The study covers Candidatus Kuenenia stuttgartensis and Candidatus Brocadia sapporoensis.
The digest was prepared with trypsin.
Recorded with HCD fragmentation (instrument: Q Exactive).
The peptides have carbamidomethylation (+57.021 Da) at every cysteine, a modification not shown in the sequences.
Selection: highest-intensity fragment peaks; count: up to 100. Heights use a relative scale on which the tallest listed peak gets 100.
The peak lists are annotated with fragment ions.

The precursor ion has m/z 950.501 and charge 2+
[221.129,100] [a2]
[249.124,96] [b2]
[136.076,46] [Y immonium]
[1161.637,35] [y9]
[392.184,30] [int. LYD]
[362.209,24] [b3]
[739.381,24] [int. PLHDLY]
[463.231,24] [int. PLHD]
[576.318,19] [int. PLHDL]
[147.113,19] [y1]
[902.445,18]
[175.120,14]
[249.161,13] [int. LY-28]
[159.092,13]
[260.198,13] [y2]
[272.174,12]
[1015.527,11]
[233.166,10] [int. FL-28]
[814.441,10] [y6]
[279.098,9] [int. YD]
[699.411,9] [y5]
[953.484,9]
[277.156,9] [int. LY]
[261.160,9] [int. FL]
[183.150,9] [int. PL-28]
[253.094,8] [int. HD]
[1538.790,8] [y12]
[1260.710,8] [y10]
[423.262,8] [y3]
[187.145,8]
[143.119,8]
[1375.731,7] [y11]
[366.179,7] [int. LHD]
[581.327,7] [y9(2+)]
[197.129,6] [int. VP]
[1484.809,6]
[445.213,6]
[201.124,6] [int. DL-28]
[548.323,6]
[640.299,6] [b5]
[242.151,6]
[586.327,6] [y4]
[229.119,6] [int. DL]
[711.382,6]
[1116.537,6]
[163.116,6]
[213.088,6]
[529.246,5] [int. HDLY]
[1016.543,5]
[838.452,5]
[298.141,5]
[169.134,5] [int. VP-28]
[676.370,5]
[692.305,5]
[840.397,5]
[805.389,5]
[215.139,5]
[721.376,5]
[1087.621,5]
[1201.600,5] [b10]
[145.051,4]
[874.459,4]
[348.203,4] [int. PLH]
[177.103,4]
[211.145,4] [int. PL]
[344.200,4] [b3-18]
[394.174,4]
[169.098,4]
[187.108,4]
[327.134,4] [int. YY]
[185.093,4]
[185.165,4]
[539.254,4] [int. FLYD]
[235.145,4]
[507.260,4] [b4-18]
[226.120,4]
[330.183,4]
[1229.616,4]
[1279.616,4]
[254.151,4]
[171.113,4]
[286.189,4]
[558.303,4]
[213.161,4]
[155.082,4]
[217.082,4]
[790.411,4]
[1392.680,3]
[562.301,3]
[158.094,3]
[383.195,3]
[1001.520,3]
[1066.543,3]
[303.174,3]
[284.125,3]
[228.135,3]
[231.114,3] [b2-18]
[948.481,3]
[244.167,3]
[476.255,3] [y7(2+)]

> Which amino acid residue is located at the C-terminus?
That is lysine (K).

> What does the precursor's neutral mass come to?
1898.987 Da = 2 × (m/z − 1.00728).

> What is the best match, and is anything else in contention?
TFLYDVPLHDLYYLK (very high)

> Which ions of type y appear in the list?
y1, y2, y3, y4, y5, y6, y7, y9, y10, y11 and y12.

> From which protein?
Exported protein (KsCSTR_21230, Q1Q303, Kuenenia stuttgartiensis), residues 77 to 91.

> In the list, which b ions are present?
b2, b3, b5 and b10.

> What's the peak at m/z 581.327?
m/z 581.327 corresponds to y9(2+), i.e. the last 9 residues (PLHDLYYLK), charge 2+.